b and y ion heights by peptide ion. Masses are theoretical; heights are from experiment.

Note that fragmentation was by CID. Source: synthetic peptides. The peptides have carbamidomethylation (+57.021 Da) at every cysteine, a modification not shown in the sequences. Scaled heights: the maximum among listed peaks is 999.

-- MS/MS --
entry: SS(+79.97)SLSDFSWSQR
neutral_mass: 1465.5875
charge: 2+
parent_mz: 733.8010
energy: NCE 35
255.038|80 = b2
303.178|90 = y2
342.070|160 = b3
390.210|859 = y3
405.698|20 = y6^2+
455.154|70 = b4
463.212|20 = y7^2+
506.728|100 = y8^2+
542.186|120 = b5
563.270|60 = y9^2+
576.289|490 = y4
606.786|230 = y10^2+
657.213|130 = b6
663.321|799 = y5
690.285|140 = y11^2+
804.281|90 = b7
810.389|490 = y6
891.313|70 = b8
925.416|450 = y7
1012.448|999 = y8
1077.392|120 = b9
1125.532|180 = y9
1164.425|20 = b10
1212.564|40 = y10
1292.483|30 = b11

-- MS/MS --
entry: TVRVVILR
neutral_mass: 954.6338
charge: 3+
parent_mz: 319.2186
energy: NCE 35
175.119|30 = y1
201.123|160 = b2
228.650|60 = b4^2+
250.681|20 = y4^2+
278.184|320 = b5^2+
288.203|330 = y2
300.216|10 = y5^2+
334.726|50 = b6^2+
357.224|30 = b3
378.266|999 = y6^2+
401.287|619 = y3
427.800|210 = y7^2+
456.293|110 = b4
500.355|40 = y4
555.361|130 = b5

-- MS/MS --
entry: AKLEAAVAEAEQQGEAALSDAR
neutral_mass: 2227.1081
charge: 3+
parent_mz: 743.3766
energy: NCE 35
246.156|330 = y2
257.155|10 = b5^2+
313.223|20 = b3
342.208|20 = b7^2+
361.183|230 = y3
416.712|20 = y8^2+
442.266|140 = b4
445.222|10 = y9^2+
448.215|809 = y4
477.766|20 = b10^2+
509.252|90 = y10^2+
513.303|160 = b5
542.288|70 = b11^2+
561.299|759 = y5
573.281|120 = y11^2+
584.340|190 = b6
606.317|120 = b12^2+
632.336|709 = y6
637.802|60 = y12^2+
670.346|500 = b13^2+
673.321|250 = y13^2+
683.409|599 = b7
698.857|140 = b14^2+
703.373|789 = y7
754.446|310 = b8
763.378|300 = b15^2+
773.361|420 = y15^2+
798.897|490 = b16^2+
822.895|120 = y16^2+
832.416|280 = y8
834.415|539 = b17^2+
858.413|90 = y17^2+
883.488|330 = b9
889.437|999 = y9
890.957|719 = b18^2+
893.932|50 = y18^2+
934.473|370 = b19^2+
954.525|170 = b10
958.453|50 = y19^2+
991.987|500 = b20^2+
1014.995|50 = y20^2+
1017.496|330 = y10
1027.505|100 = b21^2+
1083.568|220 = b11
1145.555|100 = y11
1211.627|140 = b12
1274.597|20 = y12
1339.685|60 = b13
1345.634|20 = y13

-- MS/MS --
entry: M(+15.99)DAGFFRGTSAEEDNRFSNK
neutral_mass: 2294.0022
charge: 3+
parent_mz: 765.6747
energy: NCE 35
261.156|40 = y2
263.070|160 = b2
334.107|120 = b3
348.188|40 = y3
383.204|519 = y6^2+
440.717|120 = y7^2+
495.256|80 = y4
505.239|320 = y8^2+
538.197|40 = b5
569.760|80 = y9^2+
605.278|80 = y10^2+
643.777|40 = b12^2+
648.794|120 = y11^2+
651.357|40 = y5
699.318|40 = y12^2+
708.298|80 = b13^2+
727.829|160 = y13^2+
805.880|40 = y14^2+
879.414|320 = y15^2+
880.427|240 = y7
900.884|240 = b16^2+
952.948|280 = y16^2+
974.418|280 = b17^2+
981.459|999 = y17^2+
999.435|160 = b9
1009.470|360 = y8
1016.977|759 = y18^2+
1017.934|480 = b18^2+
1074.956|999 = b19^2+
1086.467|80 = b10
1138.512|80 = y9
1157.504|80 = b11
1286.547|80 = b12
1530.617|160 = b14

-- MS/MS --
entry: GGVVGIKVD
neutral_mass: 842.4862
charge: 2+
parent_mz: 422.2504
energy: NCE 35
134.045|30 = y1
214.119|320 = b3
233.113|70 = y2
313.187|420 = b4
315.695|50 = y6^2+
355.732|20 = b8^2+
361.208|190 = y3
365.229|90 = y7^2+
370.208|110 = b5
393.740|30 = y8^2+
474.292|160 = y4
483.293|180 = b6
531.314|999 = y5
611.388|70 = b7
630.382|430 = y6
710.456|140 = b8
729.451|20 = y7

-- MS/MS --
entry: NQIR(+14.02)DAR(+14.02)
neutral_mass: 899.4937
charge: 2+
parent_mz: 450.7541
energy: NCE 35
189.135|100 = y1
243.109|480 = b2
260.172|919 = y2
273.161|20 = y4^2+
321.172|20 = b5^2+
329.703|20 = y5^2+
356.193|50 = b3
356.690|20 = b6^2+
375.199|60 = y3
393.733|140 = y6^2+
526.310|20 = b4
545.315|30 = y4
641.337|999 = b5
658.399|420 = y5
712.374|60 = b6
786.458|30 = y6

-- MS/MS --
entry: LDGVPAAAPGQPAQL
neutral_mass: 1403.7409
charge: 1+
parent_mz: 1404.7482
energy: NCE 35
556.309|30 = y5
613.330|20 = y6
695.372|20 = b8
710.383|999 = y7
781.420|250 = y8
792.425|10 = b9
849.446|20 = b10
852.457|50 = y9
977.505|10 = b11
1020.547|679 = y11
1119.616|20 = y12
1145.595|70 = b13
1176.637|70 = y13